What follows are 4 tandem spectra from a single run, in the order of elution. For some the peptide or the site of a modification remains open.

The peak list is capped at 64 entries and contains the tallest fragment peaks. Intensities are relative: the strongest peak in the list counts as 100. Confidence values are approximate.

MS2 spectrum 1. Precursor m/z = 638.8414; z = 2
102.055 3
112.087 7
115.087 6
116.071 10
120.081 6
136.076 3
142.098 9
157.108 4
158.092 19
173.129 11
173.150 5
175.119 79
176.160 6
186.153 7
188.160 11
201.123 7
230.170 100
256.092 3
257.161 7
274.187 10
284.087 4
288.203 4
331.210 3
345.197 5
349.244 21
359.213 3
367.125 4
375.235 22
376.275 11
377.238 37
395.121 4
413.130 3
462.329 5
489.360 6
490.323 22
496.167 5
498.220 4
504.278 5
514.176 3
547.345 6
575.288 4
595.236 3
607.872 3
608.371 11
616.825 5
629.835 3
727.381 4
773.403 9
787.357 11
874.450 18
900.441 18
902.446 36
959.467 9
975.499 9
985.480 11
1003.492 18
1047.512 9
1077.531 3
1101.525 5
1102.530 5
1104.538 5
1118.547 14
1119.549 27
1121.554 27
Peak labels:
| m/z | ion |
|---|---|
| 175.12 | y1 +R |
| 274.19 | y2 +V |
| 375.24 | y3 +T |
| 504.28 | y4 +E |
| 787.36 | y7 +GD(-18.01)E |
| 900.44 | y8 +L |
| 377.24 | b1 +(+229.16)-F |
| 490.32 | b2 +L |
| 547.35 | b3 +G |
| 773.40 | b5 +D(-18.01)E |
| 902.45 | b6 +E |
| 1003.49 | b7 +T |
| 157.11 | y1-18 |
| 158.09 | y1-17 |
| 257.16 | y2-17 |
| 985.48 | b7-18 |
| 349.24 | a1 |
| 462.33 | a2 |
| 874.45 | a6 |
| 975.50 | a7 |
| 629.84 | prec-18^2 |
| 173.13 | int(TV-28) |
| 201.12 | int(TV) |
| 284.09 | int(GD(-18.01)E) |
| 413.13 | int(GD(-18.01)EE) |
| 102.06 | immonium E |
| 112.09 | immonium R-17 |
| 120.08 | immonium F |
| 230.17 | tag ion |
Hits:
1) (+229.16)-FLGD(-18.01)EETVR: favoured, 75%
2) (+229.16)-FLGDE(-18.01)ETVR: outside chance, 15%

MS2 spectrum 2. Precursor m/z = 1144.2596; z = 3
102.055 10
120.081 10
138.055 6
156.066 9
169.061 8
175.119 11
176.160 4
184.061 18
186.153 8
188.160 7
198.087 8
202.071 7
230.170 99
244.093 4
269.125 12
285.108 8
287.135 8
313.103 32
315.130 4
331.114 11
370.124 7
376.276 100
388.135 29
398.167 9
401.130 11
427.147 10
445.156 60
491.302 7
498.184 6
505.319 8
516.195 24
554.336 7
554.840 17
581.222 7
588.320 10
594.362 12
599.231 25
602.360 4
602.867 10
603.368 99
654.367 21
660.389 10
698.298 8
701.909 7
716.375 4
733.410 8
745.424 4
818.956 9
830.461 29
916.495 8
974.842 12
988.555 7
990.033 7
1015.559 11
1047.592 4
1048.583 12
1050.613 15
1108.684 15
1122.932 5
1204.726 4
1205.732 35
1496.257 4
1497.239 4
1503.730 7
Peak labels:
| m/z | ion |
|---|---|
| 376.28 | y1 +K(+229.16) |
| 491.30 | y2 +D |
| 654.37 | y3 +Y |
| 1108.68 | y5 +PK(+229.16) |
| 554.84 | y5^2 |
| 1205.73 | y6 +P |
| 603.37 | y6^2 |
| 660.39 | y7^2 +N |
| 1503.73 | b12 |
| 594.36 | y6-18^2 |
| 1122.93 | prec-64^3 |
| 244.09 | int(EGG) |
| 287.14 | int(GGAT) |
| 315.13 | int(EGGA) |
| 733.41 | int(PK(+229.16)YD) |
| 830.46 | int(PPK(+229.16)YD) |
| 102.06 | immonium E |
| 120.08 | immonium F |
| 230.17 | tag ion |
Hits:
1) (+229.16)-TEGGATVTVK(+100.02)DDQVFSM(+15.99)NPPK(+229.16)YDK(+229.16): uncertain, 40%
2) something unlisted: uncertain, 60%

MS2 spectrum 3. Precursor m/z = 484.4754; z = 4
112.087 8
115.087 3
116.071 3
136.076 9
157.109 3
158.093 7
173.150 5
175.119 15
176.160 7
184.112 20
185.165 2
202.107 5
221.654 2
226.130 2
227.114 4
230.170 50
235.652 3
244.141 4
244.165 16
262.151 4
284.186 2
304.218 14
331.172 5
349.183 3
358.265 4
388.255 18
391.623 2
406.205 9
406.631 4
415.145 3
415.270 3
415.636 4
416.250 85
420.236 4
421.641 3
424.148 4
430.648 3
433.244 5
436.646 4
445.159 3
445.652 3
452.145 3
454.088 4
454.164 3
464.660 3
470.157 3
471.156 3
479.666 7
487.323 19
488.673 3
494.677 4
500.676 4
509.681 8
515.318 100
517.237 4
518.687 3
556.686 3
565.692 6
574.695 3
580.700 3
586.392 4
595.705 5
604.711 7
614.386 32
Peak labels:
| m/z | ion |
|---|---|
| 175.12 | y1 +R |
| 262.15 | y2 +S |
| 349.18 | y3 +S |
| 406.21 | y4 +G |
| 518.69 | y9^2 |
| 604.71 | y11^2 +GD |
| 416.25 | b1 +(+229.16)-W |
| 515.32 | b2 +V |
| 614.39 | b3 +V |
| 157.11 | y1-18 |
| 158.09 | y1-17 |
| 244.14 | y2-18 |
| 331.17 | y3-18 |
| 517.24 | y5-18 |
| 509.68 | y9-18^2 |
| 595.71 | y11-18^2 |
| 388.26 | a1 |
| 487.32 | a2 |
| 586.39 | a3 |
| 454.09 | int(GDE(+37.95)N) |
| 112.09 | immonium R-17 |
| 136.08 | immonium Y |
| 230.17 | tag ion |
Hits:
1) (+229.16)-WVVIGDENYGEGSSR and a calcium ion in place of two protons (+37.947 Da), position not fixed by the fragments: probable, 90%
Protein match: Aconitate hydratase, mitochondrial (Aco2, Q99KI0)
Species: Mus musculus

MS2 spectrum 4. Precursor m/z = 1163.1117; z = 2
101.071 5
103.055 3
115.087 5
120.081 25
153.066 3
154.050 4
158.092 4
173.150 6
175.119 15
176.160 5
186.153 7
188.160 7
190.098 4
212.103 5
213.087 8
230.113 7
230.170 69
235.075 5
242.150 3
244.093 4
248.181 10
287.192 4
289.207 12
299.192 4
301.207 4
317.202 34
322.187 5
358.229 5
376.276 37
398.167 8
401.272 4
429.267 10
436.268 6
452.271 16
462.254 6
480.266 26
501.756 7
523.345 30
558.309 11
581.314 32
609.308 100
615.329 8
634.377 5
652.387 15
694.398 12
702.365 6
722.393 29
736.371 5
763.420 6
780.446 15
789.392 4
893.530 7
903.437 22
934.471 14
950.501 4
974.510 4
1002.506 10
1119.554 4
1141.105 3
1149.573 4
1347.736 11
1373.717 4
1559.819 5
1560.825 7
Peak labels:
| m/z | ion |
|---|---|
| 175.12 | y1 +R |
| 322.19 | y2 +F |
| 317.20 | b1 +(+229.16)-S |
| 480.27 | b2 +Y |
| 609.31 | b3 +E |
| 722.39 | b4 +L |
| 934.47 | b6 +PD |
| 1119.55 | b8 +GQ |
| 158.09 | y1-17 |
| 1373.72 | y12-17 |
| 462.25 | b2-18 |
| 289.21 | a1 |
| 452.27 | a2 |
| 581.31 | a3 |
| 694.40 | a4 |
| 213.09 | int(PD) |
| 398.17 | int(PDGQ) |
| 101.07 | immonium Q |
| 120.08 | immonium F |
| 230.17 | tag ion |
Hits:
1) (+229.16)-SYELPDGQVITIGN(+0.98)ERFR at M+1: favoured, 70%
2) something unlisted: outside chance, 30%

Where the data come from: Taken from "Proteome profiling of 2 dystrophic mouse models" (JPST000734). Organism of origin: Mus musculus. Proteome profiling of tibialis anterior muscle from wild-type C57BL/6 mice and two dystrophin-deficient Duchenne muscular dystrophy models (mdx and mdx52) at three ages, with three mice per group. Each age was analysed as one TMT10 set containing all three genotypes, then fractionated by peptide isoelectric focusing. The sample: strain: C57BL/6 background; material: tibialis anterior muscle; health: mixed: healthy and Duchenne muscular dystrophy models; time: 80 weeks of age; multiplexed genotypes: wild type, mdx, mdx52 (3 mice each); fraction: IEF fraction 24. Protein digestion was performed with trypsin. For these measurements the instrument was Q Exactive and fragmentation was done by HCD.